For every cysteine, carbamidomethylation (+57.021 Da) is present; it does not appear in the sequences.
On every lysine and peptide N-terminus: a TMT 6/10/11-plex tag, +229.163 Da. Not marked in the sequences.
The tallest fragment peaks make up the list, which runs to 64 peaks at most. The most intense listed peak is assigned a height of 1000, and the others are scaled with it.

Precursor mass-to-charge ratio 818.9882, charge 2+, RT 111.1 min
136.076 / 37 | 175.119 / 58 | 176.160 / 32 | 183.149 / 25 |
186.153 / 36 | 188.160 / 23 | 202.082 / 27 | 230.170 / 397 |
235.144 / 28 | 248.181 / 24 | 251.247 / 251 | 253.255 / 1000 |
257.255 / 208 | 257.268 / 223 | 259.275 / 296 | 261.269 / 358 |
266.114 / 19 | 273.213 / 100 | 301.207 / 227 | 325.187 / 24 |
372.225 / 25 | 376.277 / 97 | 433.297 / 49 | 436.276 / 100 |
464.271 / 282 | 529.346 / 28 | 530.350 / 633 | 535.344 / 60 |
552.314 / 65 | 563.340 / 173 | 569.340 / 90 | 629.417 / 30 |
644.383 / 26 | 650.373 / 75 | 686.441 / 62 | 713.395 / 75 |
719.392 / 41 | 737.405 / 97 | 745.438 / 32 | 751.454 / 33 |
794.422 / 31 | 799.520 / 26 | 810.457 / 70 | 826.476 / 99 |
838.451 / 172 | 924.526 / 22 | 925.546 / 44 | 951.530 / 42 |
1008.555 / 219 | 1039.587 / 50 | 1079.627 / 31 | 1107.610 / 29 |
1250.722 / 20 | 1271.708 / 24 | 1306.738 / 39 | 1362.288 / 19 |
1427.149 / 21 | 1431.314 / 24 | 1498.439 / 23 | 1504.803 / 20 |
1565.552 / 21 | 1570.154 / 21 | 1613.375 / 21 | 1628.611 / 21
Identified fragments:
376.277 y1
433.297 y2
530.350 y3
629.417 y4
686.441 y5
799.520 y6
301.207 b1
464.271 b2
563.340 b3
650.373 b4
737.405 b5
838.451 b6
951.530 b7
1008.555 b8
719.392 b5-H2O
273.213 a1
436.276 a2
535.344 a3
810.457 a6
136.076 imm Y
230.170 cleaved tag
Putative IDs:
1) AYVSSTIGVPGK	near certain
Calculated monoisotopic mass: 1635.9602 Da
Error: +1.0 ppm
Bond coverage: 11 of 11
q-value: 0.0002
Organism: Mytilus galloprovincialis
Order taken from the database: none

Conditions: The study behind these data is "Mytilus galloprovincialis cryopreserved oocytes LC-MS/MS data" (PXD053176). Biological source: Mytilus galloprovincialis. Sample details: material: oocytes; multiplexed conditions: seawater control, DMSO 1.5 M, ethylene glycol 1.5 M, each cryoprotectant with flash freezing or monitored slow freezing; fraction: 6. Proteins were subjected to digestion with trypsin. The peptides were measured on LTQ Orbitrap Elite.